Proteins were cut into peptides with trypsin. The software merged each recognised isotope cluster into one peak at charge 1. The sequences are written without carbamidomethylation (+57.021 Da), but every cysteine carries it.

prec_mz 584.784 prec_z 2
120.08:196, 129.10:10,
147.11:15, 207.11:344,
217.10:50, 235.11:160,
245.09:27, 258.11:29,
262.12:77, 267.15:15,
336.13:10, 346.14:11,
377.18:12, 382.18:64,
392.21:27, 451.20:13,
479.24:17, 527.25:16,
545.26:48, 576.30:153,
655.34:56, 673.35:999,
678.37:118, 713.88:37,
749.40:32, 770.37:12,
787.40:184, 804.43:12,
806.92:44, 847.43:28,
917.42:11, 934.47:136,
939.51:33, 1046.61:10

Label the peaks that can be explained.
120.08: F immonium, 129.10: y1-H2O, 147.11: y1, 207.11: a2, 217.10: b2-H2O, 235.11: b2, 262.12: int. FN, 382.18: b3, 392.21: y4, 479.24: y5, 527.25: int. PPSTGS, 576.30: y6, 655.34: y7-H2O, 673.35: y7, 770.37: y8-NH3, 787.40: y8, 917.42: b9-H2O, 934.47: y9

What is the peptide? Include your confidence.
SFFNPPSTGSK (prob. 0.99)